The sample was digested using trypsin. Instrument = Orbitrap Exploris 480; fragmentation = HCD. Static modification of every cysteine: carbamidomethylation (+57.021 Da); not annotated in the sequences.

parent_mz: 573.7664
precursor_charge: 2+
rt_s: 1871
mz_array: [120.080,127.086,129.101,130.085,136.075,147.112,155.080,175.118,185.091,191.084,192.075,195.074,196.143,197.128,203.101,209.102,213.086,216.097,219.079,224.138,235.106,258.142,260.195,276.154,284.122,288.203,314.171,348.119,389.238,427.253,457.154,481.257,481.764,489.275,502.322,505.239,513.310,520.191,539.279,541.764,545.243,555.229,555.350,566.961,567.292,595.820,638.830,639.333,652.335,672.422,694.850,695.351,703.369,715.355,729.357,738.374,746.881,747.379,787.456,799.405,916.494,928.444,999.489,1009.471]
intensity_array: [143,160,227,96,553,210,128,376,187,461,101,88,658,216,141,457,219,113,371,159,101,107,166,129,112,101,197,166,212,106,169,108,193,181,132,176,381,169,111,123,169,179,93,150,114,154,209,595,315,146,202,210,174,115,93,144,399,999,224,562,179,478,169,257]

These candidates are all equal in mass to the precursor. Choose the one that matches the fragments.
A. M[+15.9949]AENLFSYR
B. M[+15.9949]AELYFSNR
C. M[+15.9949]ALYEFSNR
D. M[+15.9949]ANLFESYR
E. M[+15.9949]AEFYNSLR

E, that is, M[+15.9949]AEFYNSLR.

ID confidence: 0.99
Fragment assignments: immonium F (120.080) | immonium Y (136.075) | b2-CH4SO (155.080) | y1 (175.118) | a2 (191.084) | b2 (219.079) | b3-CH4SO (284.122) | y2 (288.203) | b3 (348.119) | y4 (489.275) | precursor-CH4SO++ (541.764) | y5 (652.335) | y6 (799.405) | y7 (928.444) | y8 (999.489)